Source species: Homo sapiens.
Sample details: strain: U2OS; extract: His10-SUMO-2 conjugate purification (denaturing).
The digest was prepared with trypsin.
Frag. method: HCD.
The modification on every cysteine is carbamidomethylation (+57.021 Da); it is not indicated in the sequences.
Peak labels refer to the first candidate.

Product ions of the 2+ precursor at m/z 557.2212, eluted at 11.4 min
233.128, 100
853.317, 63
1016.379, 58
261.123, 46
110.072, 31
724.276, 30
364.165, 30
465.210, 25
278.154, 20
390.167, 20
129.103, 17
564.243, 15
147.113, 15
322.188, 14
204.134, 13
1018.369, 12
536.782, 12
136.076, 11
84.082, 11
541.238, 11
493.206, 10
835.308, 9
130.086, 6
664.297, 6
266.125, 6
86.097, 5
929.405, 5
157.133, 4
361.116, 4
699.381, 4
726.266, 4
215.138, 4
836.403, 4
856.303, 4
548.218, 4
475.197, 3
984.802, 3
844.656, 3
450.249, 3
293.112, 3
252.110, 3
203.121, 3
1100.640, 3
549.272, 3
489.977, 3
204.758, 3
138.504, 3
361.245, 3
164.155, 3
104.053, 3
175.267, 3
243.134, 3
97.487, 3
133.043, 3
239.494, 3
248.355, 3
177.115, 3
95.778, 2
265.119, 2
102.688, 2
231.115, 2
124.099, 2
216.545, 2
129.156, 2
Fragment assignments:
84.082	immonium K-17
129.103	y1-18
130.086	y1-17
133.043	immonium C(cam)
136.076	immonium Y
147.113	y1
204.134	y2
233.128	a2
261.123	b2
265.119	int. YE-28
293.112	int. YE
361.116	int. ECA
364.165	y3
390.167	b3
475.197	y4-18
493.206	y4
548.218	precursor-18^2
564.243	y5
724.276	y6
835.308	y7-18
853.317	y7
1016.379	y8
Putative peptide: PYECAECGK
Conf.: 0.99
Runners-up: none in contention
Molecular formula: C45H68N12O17S2
Intensity explained: 66%
Bond coverage: 8 of 8
Precursor neutral mass: 1112.428 Da
Order not shown by the fragments: none